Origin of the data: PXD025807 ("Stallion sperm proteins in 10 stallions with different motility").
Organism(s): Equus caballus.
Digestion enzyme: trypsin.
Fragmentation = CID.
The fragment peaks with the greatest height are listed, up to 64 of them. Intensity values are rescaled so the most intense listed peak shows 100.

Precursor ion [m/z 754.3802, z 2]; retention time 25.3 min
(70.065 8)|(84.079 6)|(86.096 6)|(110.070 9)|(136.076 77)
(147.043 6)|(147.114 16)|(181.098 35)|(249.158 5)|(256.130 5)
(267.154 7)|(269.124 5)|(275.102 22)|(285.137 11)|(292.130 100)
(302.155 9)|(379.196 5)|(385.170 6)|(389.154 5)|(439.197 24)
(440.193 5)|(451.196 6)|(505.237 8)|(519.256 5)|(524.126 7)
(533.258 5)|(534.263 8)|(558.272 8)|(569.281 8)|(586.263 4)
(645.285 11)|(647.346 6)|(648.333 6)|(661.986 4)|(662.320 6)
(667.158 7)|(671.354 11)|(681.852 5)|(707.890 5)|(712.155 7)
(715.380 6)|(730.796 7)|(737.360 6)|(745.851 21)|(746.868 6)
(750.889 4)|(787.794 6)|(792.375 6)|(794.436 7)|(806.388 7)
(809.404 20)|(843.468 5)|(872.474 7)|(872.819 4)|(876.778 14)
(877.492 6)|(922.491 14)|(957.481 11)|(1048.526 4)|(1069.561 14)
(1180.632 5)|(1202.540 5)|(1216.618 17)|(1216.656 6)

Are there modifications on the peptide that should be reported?
No, there is none to report.

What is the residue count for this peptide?
It contains 11 residues.

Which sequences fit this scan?
YQFFIYLQEEK
P(correct): 0.99
Other contenders: n/a

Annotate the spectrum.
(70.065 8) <?>|(84.079 6) <?>|(86.096 6) <imm L/I>|(110.070 9) <?>|(136.076 77) <imm Y>
(147.043 6) <?>|(147.114 16) <y1>|(181.098 35) <?>|(249.158 5) <?>|(256.130 5) <?>
(267.154 7) <?>|(269.124 5) <?>|(275.102 22) <b2-NH3>|(285.137 11) <?>|(292.130 100) <b2>
(302.155 9) <?>|(379.196 5) <?>|(385.170 6) <?>|(389.154 5) <?>|(439.197 24) <b3>
(440.193 5) <?>|(451.196 6) <?>|(505.237 8) <?>|(519.256 5) <?>|(524.126 7) <?>
(533.258 5) <y4>|(534.263 8) <?>|(558.272 8) <a4>|(569.281 8) <?>|(586.263 4) <b4>
(645.285 11) <?>|(647.346 6) <?>|(648.333 6) <?>|(661.986 4) <?>|(662.320 6) <?>
(667.158 7) <?>|(671.354 11) <?>|(681.852 5) <?>|(707.890 5) <?>|(712.155 7) <?>
(715.380 6) <?>|(730.796 7) <?>|(737.360 6) <?>|(745.851 21) <?>|(746.868 6) <?>
(750.889 4) <?>|(787.794 6) <?>|(792.375 6) <y6-NH3>|(794.436 7) <?>|(806.388 7) <?>
(809.404 20) <y6>|(843.468 5) <?>|(872.474 7) <?>|(872.819 4) <?>|(876.778 14) <?>
(877.492 6) <?>|(922.491 14) <y7>|(957.481 11) <b7-H2O>|(1048.526 4) <?>|(1069.561 14) <y8>
(1180.632 5) <?>|(1202.540 5) <?>|(1216.618 17) <y9>|(1216.656 6) <?>

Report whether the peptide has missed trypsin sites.
It has none.